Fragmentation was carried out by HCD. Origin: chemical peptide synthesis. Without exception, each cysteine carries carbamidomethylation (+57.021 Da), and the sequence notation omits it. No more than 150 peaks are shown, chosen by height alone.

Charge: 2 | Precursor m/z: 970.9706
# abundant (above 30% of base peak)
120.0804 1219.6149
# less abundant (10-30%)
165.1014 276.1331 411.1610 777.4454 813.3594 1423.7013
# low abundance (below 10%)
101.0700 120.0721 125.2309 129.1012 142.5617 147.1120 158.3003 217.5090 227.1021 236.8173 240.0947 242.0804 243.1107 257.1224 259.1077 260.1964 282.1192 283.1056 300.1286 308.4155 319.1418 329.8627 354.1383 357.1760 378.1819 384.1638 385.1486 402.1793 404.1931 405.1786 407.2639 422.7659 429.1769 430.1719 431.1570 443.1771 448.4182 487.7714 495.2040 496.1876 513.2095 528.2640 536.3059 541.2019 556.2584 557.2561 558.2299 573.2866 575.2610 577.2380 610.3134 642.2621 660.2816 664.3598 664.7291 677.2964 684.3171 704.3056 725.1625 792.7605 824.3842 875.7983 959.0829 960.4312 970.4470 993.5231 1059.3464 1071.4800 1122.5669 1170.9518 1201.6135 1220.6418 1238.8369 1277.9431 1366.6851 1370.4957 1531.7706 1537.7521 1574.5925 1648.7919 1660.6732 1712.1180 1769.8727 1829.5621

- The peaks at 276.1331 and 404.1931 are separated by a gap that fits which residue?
  For a gap of 128.0600, the match is glutamine (Q), with residue mass 128.0586.

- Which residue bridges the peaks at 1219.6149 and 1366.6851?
  The match is phenylalanine (F): gap 147.0702, residue mass 147.0684.

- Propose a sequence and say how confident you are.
  FQQNGFPETDLQEFLK - near certain, 99%

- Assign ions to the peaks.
  1219.6149 → y10
120.0804 → imm. F
276.1331 → b2
777.4454 → y6
1423.7013 → y12
993.5231 → y8
404.1931 → b3
1366.6851 → y11
443.1771 → PETD internal
259.1077 → b2-NH3
407.2639 → y3
556.2584 → PETDL internal
664.3598 → y5
1537.7521 → y13
684.3171 → PETDLQ internal
300.1286 → QNG internal
319.1418 → NGF internal
558.2299 → b5-NH3
610.3134 → y10^2
227.1021 → PE internal
147.1120 → y1
260.1964 → y2
1122.5669 → y9
536.3059 → y4
101.0700 → imm. Q
1201.6135 → y10-H2O
575.2610 → b5
1648.7919 → y14-NH3
704.3056 → b6-H2O
257.1224 → QQ internal
405.1786 → QEF internal
357.1760 → DLQ internal
129.1012 → y1-H2O